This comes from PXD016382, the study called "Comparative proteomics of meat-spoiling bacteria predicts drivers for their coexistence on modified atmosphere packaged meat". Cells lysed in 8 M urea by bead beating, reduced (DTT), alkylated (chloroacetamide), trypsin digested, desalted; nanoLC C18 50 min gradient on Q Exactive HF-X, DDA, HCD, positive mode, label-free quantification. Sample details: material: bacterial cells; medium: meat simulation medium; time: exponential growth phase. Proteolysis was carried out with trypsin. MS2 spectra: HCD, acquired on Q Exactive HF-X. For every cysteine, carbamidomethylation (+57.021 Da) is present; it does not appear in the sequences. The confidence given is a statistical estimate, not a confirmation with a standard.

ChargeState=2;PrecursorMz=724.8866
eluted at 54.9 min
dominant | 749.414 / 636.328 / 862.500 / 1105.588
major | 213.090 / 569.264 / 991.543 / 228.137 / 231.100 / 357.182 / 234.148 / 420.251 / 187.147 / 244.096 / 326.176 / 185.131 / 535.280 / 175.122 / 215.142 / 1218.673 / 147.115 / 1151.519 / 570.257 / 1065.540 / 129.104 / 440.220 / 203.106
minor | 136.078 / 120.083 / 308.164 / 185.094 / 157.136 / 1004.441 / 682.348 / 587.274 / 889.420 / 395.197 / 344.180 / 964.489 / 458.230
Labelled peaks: 147.115 is y1 +K, 234.148 is y2 +S, 420.251 is y4 +SV, 535.280 is y5 +D, 636.328 is y6 +T, 749.414 is y7 +I, 862.500 is y8 +L, 991.543 is y9 +E, 1105.588 is y10 +N, 1218.673 is y11 +L, 231.100 is b2 +ET, 458.230 is b4 +LN, 587.274 is b5 +E, 129.104 is y1-H2O, 213.090 is b2-H2O, 326.176 is b3-H2O, 440.220 is b4-H2O, 569.264 is b5-H2O, 682.348 is b6-H2O, 203.106 is a2, 187.147 is internal TL-CO, 215.142 is internal TL, 228.137 is internal LN, 244.096 is internal NE, 357.182 is internal LNE
Assignment: ETLNELITDSVSK
P(correct): 0.99
Mods: none
Formula: C61H105N15O25
Theoretical neutral mass: 1447.7406 Da
Precursor error: +12.4 ppm
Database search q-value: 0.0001